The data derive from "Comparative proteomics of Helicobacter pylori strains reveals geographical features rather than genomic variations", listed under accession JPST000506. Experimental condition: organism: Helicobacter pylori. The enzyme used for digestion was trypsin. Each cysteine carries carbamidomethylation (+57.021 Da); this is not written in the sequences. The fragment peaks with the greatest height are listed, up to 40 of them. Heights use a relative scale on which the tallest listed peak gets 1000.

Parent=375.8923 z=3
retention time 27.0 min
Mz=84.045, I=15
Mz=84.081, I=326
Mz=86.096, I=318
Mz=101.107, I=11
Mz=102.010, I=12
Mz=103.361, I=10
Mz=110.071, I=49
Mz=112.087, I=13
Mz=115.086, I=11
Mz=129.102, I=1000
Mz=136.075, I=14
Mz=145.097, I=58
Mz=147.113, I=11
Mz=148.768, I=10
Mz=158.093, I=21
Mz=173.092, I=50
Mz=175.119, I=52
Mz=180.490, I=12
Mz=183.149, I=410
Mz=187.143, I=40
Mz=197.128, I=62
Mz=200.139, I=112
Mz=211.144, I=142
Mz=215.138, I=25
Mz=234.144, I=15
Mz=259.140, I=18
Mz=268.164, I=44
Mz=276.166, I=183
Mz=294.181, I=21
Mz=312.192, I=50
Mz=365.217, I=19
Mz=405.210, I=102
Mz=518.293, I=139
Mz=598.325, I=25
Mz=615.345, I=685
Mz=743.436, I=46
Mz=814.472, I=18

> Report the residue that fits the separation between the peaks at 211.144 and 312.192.
For a gap of 101.048, the match is threonine (T), with residue mass 101.048.

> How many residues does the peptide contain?
10 residues long.

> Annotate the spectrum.
imm. E-H2O (84.045) | imm. K-NH3 (84.081) | imm. L/I (86.096) | imm. K (101.107) | imm. R-NH3 (112.087) | internal TA-CO (145.097) | y1-NH3 (158.093) | internal TA (173.092) | y1 (175.119) | a2 (183.149) | internal LT-CO (187.143) | internal LT-H2O (197.128) | internal AK (200.139) | b2 (211.144) | internal LT (215.138) | y2-NH3 (259.140) | y2 (276.166) | b3-H2O (294.181) | b3 (312.192) | b4-H2O (365.217) | y3 (405.210) | y4 (518.293) | y5-NH3 (598.325) | y5 (615.345) | y6 (743.436) | y7 (814.472)

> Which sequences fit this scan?
PLTAKPLETR
ID confidence: 0.99
Lower-ranked matches: none found

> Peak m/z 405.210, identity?
For m/z 405.210, the assignment is y3: the last 3 residues (ETR), charge 1+.

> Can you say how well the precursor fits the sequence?
The error is -0.3 ppm, given a calculated m/z of 375.8924.

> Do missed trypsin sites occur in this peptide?
Count: 0.

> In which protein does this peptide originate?
Large ribosomal subunit protein uL16 (rplP, P56041, Helicobacter pylori), residues 73 to 82.